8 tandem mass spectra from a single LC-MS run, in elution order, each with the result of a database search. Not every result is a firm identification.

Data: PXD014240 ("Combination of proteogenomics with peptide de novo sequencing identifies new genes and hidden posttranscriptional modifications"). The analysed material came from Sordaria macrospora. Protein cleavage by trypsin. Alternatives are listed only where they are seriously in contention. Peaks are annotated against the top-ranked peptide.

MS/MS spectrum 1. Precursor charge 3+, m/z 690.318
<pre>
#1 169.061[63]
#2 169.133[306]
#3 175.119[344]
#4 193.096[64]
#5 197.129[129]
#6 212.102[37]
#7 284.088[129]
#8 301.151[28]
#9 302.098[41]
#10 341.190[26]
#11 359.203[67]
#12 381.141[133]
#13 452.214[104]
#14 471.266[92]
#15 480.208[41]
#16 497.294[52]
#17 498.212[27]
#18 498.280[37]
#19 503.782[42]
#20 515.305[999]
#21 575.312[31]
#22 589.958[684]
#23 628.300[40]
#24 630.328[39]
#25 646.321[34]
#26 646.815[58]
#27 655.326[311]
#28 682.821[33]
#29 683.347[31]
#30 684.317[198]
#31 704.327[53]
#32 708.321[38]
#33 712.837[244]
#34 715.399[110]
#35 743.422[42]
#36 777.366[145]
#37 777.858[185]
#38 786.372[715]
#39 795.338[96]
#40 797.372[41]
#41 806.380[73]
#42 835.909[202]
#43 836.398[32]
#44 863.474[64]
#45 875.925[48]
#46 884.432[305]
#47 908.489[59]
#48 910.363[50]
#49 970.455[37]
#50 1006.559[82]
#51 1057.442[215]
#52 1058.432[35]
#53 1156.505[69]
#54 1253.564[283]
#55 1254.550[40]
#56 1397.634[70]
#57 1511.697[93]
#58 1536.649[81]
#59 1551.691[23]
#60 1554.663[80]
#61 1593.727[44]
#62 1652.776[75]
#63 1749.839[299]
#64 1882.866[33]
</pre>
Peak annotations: 175.119 y1 | 515.305 y4 | 630.328 y5 | 575.312 y9++ | 655.326 y10++ | 712.837 y11++ | 786.372 y12++ | 835.909 y13++ | 884.432 y14++ | 589.958 y14+++ | 1882.866 y15 | 628.300 y15+++ | 970.455 y16++ | 302.098 b3 | 498.212 b5 | 1554.663 b13 | 497.294 y4-H2O | 498.280 y4-NH3 | 646.321 y10-H2O++ | 646.815 y10-NH3++ | 704.327 y11-NH3++ | 777.366 y12-H2O++ | 777.858 y12-NH3++ | 1652.776 y13-H2O | 1749.839 y14-H2O | 875.925 y14-NH3++ | 169.061 b2-H2O | 284.088 b3-H2O | 381.141 b4-H2O | 480.208 b5-H2O | 1536.649 b13-H2O | 684.317 parent-H2O+++ | 169.133 PV-CO internal | 197.129 PV internal | 341.190 PSR internal
Candidates, best first: {"EGDPVFDC(cam)YSLRDPSRR": 0.90}
Bonds covered: 11 of 16
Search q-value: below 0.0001
Precursor neutral mass: 2067.932 Da

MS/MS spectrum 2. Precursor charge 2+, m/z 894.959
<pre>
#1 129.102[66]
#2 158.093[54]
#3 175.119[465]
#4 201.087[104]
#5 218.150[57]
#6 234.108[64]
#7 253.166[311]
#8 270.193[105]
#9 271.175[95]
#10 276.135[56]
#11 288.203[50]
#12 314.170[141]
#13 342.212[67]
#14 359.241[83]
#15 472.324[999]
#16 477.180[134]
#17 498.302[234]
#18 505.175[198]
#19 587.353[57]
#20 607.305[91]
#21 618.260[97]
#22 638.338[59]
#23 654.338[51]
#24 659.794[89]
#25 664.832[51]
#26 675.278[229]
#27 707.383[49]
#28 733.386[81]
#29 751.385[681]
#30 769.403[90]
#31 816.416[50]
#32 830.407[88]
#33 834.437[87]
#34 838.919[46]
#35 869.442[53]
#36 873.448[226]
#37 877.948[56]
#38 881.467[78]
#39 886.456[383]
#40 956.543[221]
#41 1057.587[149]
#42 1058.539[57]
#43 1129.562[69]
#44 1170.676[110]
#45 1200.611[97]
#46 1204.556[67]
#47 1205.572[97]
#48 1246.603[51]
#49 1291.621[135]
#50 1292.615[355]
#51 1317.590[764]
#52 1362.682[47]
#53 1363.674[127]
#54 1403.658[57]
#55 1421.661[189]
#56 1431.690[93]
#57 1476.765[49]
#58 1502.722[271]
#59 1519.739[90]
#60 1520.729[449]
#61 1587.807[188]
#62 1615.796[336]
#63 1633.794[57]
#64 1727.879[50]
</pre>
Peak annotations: 607.305 y5 | 1362.682 y12 | 201.087 b2 | 314.170 b3 | 129.102 y1-H2O | 886.456 parent-NH3++
Candidates, best first: {"AELIYAALEAHPEAYK": 0.50, "LWRLEEARVM(ox)ANER": 0.15}
More than one peptide fits the precursor and some of the fragments.
Precursor neutral mass: 1787.903 Da

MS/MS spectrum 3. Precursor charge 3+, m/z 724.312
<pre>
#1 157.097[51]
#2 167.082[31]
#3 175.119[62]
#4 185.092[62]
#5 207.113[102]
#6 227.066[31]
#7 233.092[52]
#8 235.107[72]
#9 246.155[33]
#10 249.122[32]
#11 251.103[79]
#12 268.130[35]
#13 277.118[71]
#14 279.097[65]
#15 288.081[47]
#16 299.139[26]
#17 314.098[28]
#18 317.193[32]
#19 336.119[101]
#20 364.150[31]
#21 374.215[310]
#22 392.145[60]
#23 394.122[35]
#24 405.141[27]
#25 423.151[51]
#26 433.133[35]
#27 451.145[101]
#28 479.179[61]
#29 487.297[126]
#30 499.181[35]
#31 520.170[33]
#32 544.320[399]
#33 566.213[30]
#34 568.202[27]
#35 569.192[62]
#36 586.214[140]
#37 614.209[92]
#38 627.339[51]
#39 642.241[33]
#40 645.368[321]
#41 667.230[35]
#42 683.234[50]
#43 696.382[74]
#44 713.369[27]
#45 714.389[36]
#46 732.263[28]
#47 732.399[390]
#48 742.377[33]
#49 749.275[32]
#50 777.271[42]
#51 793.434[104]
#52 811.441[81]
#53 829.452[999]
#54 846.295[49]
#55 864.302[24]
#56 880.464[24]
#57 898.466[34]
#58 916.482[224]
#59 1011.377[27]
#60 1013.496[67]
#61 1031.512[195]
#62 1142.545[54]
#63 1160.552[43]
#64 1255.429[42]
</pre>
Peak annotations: 175.119 y1 | 246.155 y2 | 317.193 y3 | 374.215 y4 | 487.297 y5 | 544.320 y6 | 645.368 y7 | 732.399 y8 | 829.452 y9 | 916.482 y10 | 1031.512 y11 | 1160.552 y12 | 279.097 b2 | 394.122 b3 | 451.145 b4 | 614.209 b5 | 777.271 b6 | 864.302 b7 | 1011.377 b8 | 1255.429 b10 | 714.389 y8-H2O | 811.441 y9-H2O | 898.466 y10-H2O | 1013.496 y11-H2O | 1142.545 y12-H2O | 433.133 b4-H2O | 846.295 b7-H2O | 251.103 a2 | 423.151 a4 | 586.214 a5 | 749.275 a6 | 157.097 SP-CO internal | 167.082 SP-H2O internal | 185.092 SP internal | 207.113 SF-CO internal | 235.107 SF internal | 249.122 FE-CO internal | 277.118 FE internal | 288.081 DDG internal | 336.119 DGY internal | 364.150 SFE internal | 392.145 FED internal | 479.179 SFED internal | 499.181 DGYY internal
Candidates, best first: {"YDDGYYSFEDSPSTGLGAAR": 0.99}
Bonds covered: 18 of 19
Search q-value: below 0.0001
Precursor neutral mass: 2169.914 Da

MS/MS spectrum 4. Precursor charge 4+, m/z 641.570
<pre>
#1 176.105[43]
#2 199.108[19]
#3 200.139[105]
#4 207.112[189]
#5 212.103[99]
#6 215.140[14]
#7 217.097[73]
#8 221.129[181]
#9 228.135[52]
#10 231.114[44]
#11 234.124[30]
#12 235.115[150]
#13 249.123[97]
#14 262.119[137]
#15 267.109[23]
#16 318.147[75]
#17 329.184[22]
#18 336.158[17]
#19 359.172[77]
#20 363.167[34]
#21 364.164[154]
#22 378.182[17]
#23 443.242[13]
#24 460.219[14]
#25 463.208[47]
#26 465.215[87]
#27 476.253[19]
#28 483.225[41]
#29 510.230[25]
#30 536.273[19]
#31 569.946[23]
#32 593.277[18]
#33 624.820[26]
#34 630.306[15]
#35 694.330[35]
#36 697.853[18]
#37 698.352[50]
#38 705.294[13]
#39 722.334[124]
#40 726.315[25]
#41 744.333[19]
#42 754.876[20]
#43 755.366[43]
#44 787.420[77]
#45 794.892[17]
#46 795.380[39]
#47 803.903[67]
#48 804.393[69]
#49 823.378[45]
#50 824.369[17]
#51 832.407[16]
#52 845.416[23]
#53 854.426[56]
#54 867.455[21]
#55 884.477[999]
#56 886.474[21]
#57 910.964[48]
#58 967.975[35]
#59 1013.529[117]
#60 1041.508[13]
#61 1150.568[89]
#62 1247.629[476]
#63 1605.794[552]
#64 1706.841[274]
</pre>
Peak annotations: 463.208 y3 | 787.420 y6 | 884.477 y7 | 1013.529 y8 | 1150.568 y9 | 1247.629 y10 | 697.853 y11++ | 754.876 y12++ | 1605.794 y13 | 1706.841 y14 | 483.225 b4 | 744.333 b6 | 867.455 y7-NH3 | 794.892 y13-NH3++ | 845.416 y14-NH3++ | 217.097 b2-H2O | 364.164 b3-H2O | 465.215 b4-H2O | 726.315 b6-H2O | 207.112 a2 | 199.108 TP internal | 200.139 NI-CO internal | 212.103 PN internal | 215.140 IT internal | 221.129 FT-CO internal | 228.135 NI internal | 231.114 FT-H2O internal | 234.124 FN-CO internal | 249.123 FT internal | 262.119 FN internal | 267.109 HE internal | 318.147 SFT-H2O internal | 329.184 NIT internal | 336.158 SFT internal | 359.172 PNF internal | 363.167 TFN internal | 460.219 TPNF internal | 476.253 TFNI internal | 510.230 FTFN internal
Candidates, best first: {"FSFTFNITPNFPHEPPKVQC(cam)R": 0.99}
Bonds covered: 12 of 20
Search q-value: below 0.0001
Precursor neutral mass: 2562.251 Da

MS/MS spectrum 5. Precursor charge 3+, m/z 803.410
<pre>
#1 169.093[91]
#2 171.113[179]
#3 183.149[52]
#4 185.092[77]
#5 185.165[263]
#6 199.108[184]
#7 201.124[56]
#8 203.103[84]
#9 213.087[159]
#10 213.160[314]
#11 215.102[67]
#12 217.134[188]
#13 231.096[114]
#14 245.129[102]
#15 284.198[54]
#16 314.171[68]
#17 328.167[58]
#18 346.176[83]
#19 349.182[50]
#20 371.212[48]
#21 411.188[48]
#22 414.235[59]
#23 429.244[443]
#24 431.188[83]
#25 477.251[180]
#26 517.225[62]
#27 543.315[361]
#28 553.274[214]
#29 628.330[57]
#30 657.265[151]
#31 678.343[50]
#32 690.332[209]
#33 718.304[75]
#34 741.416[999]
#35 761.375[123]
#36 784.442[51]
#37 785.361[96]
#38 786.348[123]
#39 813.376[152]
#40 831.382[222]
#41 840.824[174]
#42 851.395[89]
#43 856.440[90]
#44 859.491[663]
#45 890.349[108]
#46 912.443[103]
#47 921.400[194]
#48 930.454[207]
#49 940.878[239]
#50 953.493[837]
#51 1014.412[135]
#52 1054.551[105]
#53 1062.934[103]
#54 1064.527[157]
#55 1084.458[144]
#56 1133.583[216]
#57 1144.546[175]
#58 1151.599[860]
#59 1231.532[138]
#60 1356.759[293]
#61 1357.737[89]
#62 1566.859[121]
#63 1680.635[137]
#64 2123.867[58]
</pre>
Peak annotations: 543.315 y5 | 741.416 y7 | 371.212 y7++ | 856.440 y8 | 953.493 y9 | 477.251 y9++ | 1054.551 y10 | 1151.599 y11 | 231.096 b2 | 517.225 b5 | 718.304 b8 | 831.382 b9 | 930.454 b10 | 1144.546 b12 | 314.171 y6-NH3++ | 1133.583 y11-H2O | 213.087 b2-H2O | 813.376 b9-H2O | 912.443 b10-H2O | 203.103 a2 | 171.113 GL internal | 185.165 LV-CO internal | 199.108 PT internal | 213.160 LV internal | 215.102 VD internal | 411.188 PTPD internal
Candidates, best first: {"TESQASGGLVVDLPTPDPTPAVEK": 0.99}
Bonds covered: 12 of 23
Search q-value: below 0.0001
Precursor neutral mass: 2407.208 Da

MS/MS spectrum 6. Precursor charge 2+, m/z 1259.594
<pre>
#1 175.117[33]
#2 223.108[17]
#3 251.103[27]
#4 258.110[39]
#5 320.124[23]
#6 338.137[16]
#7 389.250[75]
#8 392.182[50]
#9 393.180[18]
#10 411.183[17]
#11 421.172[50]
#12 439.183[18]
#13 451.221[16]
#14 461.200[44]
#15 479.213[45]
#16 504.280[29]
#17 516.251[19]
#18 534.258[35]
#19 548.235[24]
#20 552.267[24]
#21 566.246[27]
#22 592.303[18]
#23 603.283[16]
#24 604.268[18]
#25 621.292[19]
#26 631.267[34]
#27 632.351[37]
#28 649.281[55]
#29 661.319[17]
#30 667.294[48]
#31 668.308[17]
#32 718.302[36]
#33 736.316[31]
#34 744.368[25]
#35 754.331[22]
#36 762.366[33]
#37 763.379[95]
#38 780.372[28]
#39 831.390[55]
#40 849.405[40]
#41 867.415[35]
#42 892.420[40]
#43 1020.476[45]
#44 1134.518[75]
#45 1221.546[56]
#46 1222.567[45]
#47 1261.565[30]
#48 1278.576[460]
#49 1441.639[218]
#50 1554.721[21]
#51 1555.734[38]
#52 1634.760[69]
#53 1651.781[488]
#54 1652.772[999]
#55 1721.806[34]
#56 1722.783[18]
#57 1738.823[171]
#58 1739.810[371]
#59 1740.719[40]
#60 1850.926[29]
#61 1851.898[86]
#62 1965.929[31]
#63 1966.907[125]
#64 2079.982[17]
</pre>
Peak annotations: 175.117 y1 | 389.250 y3 | 504.280 y4 | 763.379 y6 | 892.420 y7 | 1020.476 y8 | 1134.518 y9 | 1221.546 y10 | 1278.576 y11 | 1441.639 y12 | 1554.721 y13 | 1651.781 y14 | 1738.823 y15 | 1851.898 y16 | 1966.907 y17 | 2079.982 y18 | 439.183 b4 | 552.267 b5 | 667.294 b6 | 780.372 b7 | 867.415 b8 | 1261.565 y11-NH3 | 631.267 y11-NH3++ | 1634.760 y14-NH3 | 1721.806 y15-NH3 | 258.110 b3-H2O | 421.172 b4-H2O | 534.258 b5-H2O | 649.281 b6-H2O | 762.366 b7-H2O | 849.405 b8-H2O | 223.108 SY-CO internal | 251.103 SY internal | 320.124 SSY-H2O internal | 338.137 SSY internal | 392.182 YLD internal | 451.221 SSYL internal | 479.213 SYLD internal | 1555.734 y13 13C
Candidates, best first: {"TSSYLDLSPLYGSNQEMQDTIR": 0.99}
Bonds covered: 16 of 21
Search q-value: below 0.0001
Precursor neutral mass: 2517.173 Da

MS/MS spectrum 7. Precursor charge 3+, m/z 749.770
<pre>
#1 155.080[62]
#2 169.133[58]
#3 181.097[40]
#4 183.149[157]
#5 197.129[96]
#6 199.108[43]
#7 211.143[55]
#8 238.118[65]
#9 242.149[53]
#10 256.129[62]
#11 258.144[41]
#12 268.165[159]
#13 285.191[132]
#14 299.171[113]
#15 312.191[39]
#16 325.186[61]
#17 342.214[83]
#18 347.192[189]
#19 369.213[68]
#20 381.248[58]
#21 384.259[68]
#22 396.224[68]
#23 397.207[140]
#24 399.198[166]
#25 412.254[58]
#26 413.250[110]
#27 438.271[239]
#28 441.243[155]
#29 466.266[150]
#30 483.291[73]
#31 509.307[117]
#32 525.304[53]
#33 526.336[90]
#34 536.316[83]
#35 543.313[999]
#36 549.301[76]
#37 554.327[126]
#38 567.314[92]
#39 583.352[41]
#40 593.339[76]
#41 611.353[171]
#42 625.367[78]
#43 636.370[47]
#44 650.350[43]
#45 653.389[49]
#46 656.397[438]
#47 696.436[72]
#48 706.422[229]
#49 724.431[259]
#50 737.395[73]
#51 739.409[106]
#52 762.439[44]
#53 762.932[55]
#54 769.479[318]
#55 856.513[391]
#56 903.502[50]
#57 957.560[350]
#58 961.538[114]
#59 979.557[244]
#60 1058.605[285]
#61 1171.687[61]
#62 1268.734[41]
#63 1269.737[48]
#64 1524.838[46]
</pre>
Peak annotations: 347.192 y3 | 543.313 y5 | 656.397 y6 | 769.479 y7 | 856.513 y8 | 957.560 y9 | 1058.605 y10 | 1171.687 y11 | 1268.734 y12 | 762.439 y15++ | 441.243 b6 | 554.327 b7 | 611.353 b8 | 724.431 b9 | 979.557 b12 | 258.144 y2-H2O | 525.304 y5-H2O | 536.316 b7-H2O | 593.339 b8-H2O | 706.422 b9-H2O | 961.538 b12-H2O | 413.250 a6 | 526.336 a7 | 583.352 a8 | 696.436 a9 | 155.080 GP internal | 169.133 PV-CO internal | 181.097 PT-H2O internal | 183.149 LP-CO internal | 197.129 PV internal | 199.108 PT internal | 211.143 LP internal | 238.118 PTG-H2O internal | 242.149 AGL internal | 256.129 PTG internal | 268.165 GLP internal | 299.171 AGLG internal | 312.191 LPT internal | 369.213 GLPT internal | 381.248 LGLP internal | 397.207 PVAE internal | 466.266 PTGPI internal | 567.314 PTGPIT internal | 1269.737 y12 13C
Candidates, best first: {"AAGLGALGLPTGPITTSLLPVAEK": 0.99}
Bonds covered: 13 of 23
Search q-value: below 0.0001
Precursor neutral mass: 2246.288 Da

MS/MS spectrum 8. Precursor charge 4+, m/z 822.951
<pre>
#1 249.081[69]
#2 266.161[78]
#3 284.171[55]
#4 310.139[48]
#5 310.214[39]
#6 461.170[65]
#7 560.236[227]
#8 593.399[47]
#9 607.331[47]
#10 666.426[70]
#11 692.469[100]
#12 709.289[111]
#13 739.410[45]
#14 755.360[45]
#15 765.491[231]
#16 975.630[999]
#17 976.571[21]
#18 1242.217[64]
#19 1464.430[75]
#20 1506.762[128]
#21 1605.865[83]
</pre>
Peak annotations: 284.171 y2 | 666.426 y6 | 765.491 y7 | 975.630 y9 | 1242.217 y22++ | 709.289 b6 | 266.161 y2-H2O | 461.170 b4-H2O | 560.236 b5-H2O | 310.139 PPD internal | 593.399 PLVAVL internal
Candidates, best first: {"M(ox)TETVMPPDLLALM(ox)KPEWVVPLVAVLVHK": 0.60}
Precursor neutral mass: 3287.775 Da